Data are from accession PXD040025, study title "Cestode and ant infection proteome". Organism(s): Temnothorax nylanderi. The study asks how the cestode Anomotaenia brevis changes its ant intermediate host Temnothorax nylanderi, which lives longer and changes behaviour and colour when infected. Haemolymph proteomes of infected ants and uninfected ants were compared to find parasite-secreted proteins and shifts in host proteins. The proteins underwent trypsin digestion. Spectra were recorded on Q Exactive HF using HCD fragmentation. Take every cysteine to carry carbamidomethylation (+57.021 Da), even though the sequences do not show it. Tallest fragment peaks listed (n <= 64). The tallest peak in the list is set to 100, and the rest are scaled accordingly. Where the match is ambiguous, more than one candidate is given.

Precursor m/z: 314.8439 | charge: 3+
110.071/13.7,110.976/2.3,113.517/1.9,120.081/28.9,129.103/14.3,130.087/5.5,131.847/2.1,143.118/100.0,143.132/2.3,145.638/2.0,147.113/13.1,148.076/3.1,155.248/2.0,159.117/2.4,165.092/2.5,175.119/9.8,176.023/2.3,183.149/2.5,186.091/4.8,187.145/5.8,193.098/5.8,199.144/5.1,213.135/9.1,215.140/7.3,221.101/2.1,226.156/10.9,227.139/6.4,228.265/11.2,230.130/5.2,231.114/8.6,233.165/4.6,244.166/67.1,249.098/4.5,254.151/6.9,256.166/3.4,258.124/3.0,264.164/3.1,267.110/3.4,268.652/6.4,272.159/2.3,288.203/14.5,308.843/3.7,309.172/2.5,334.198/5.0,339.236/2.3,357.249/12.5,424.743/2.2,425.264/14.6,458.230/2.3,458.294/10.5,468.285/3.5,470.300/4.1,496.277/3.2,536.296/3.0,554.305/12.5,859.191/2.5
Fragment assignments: 175.119 -> y1 +R, 288.203 -> y2 +L, 425.264 -> y3 +H, 213.135 -> y3^2+, 554.305 -> y4 +E, 334.198 -> y5^2+ +L, 272.159 -> y6^3+ +F, 536.296 -> y4-H2O, 268.652 -> y4-H2O^2+, 258.124 -> b2-H2O, 308.843 -> p-H2O^3+, 309.172 -> p-NH3^3+, 110.071 -> immonium H, 120.081 -> immonium F
Putative peptide: QFLEHLR
Estimated probability: 98%
Mods: none | Monoisotopic mass: 941.5083 Da | Error: +1.7 ppm | Bond coverage: 6 of 6 | Precursor neutral mass: 941.510 Da | Order taken from the database: none